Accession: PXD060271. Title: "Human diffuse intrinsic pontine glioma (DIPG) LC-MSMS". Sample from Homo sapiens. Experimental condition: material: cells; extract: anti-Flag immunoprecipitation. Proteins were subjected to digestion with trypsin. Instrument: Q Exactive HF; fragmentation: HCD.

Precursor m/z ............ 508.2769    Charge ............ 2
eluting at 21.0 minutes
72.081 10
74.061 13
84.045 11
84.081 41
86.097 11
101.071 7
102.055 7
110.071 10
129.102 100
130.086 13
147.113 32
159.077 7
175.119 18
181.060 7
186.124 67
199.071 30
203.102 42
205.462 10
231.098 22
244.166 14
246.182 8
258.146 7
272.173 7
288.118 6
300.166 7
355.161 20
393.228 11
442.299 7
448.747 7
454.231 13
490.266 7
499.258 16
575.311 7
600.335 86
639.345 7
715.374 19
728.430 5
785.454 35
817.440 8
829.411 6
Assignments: immonium V 72.081; a1 74.061; immonium E-H2O 84.045; immonium K-NH3 84.081; immonium E 102.055; y1-H2O 129.102; y1-NH3 130.086; y1 147.113; a2 203.102; b2 231.098; y2 246.182; b3 288.118; int. PAE(+57.02) 355.161; y7²⁺ 393.228; y8-H2O²⁺ 448.747; int. PAE(+57.02)V 454.231; y5 600.335; y6 728.430; y7 785.454
Candidate: TEGKPAE(+57.02)VK, 70%; or other, 30%
Observed mass: 1014.539 Da